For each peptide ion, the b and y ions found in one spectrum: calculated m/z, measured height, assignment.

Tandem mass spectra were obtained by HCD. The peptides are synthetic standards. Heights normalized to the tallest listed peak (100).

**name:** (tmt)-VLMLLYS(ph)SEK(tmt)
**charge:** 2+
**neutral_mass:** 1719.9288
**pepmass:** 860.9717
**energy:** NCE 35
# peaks
329.239  99 b1
376.276  96 y1
442.323  79 b2
505.318  19 y2
573.363  89 b3
592.350  32 y3
686.447  100 b4
799.531  72 b5
962.595  15 b6

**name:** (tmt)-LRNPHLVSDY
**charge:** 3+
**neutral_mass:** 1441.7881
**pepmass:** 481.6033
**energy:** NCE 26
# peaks
182.081  21 y1
297.108  7 y2
384.140  2 y3
424.259  20 b5 2+
480.801  34 b6 2+
530.335  31 b7 2+
573.851  16 b8 2+
631.364  100 b9 2+

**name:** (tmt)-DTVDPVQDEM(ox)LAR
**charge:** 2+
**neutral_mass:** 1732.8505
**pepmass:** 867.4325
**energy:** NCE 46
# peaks
175.119  44 y1
246.156  10 y2
345.197  48 b1
359.240  10 y3
446.245  38 b2
545.313  18 b3
660.340  100 b4
757.393  11 b5
856.461  10 b6
984.520  2 b7
1099.547  3 b8

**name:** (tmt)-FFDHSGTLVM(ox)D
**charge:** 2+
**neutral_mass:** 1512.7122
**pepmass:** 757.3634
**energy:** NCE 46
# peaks
281.080  6 y2
377.239  10 b1
432.216  9 b5 2+
460.727  7 b6 2+
493.233  7 y4
511.251  2 b7 2+
524.307  9 b2
639.334  100 b3
776.393  7 b4
863.425  3 b5
920.446  2 b6

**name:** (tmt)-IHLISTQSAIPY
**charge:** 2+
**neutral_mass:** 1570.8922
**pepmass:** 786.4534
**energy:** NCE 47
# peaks
182.081  2 y1
279.134  27 y2
343.254  32 b1
480.313  100 b2
593.397  62 b3
706.481  19 b4
793.513  6 b5
894.561  2 b6
1022.620  2 b7

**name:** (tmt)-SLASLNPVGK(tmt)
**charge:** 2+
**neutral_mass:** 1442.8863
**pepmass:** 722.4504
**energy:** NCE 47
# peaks
317.202  100 b1
376.276  22 y1
430.286  62 b2
433.297  53 y2
472.292  5 y7 2+
501.323  67 b3
532.366  11 y3
588.355  65 b4
629.418  39 y4
701.440  13 b5
743.461  7 y5
815.482  19 b6
912.535  1 b7
943.577  1 y7

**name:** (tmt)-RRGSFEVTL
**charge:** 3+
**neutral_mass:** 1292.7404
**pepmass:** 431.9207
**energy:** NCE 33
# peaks
132.102  15 y1
233.150  11 y2
417.251  5 b5 2+
481.772  100 b6 2+
531.306  20 b7 2+
581.830  6 b8 2+

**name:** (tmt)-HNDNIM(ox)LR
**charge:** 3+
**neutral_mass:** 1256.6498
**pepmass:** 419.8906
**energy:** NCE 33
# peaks
175.119  30 y1
184.118  18 b1 2+
241.140  39 b2 2+
274.665  3 y4 2+
288.203  29 y2
298.653  100 b3 2+
355.675  36 b4 2+
367.229  59 b1
389.200  1 y6 2+
412.217  4 b5 2+
435.238  43 y3
446.221  3 y7 2+
481.272  11 b2
548.323  15 y4
596.299  36 b3
662.365  10 y5
710.342  23 b4
777.392  4 y6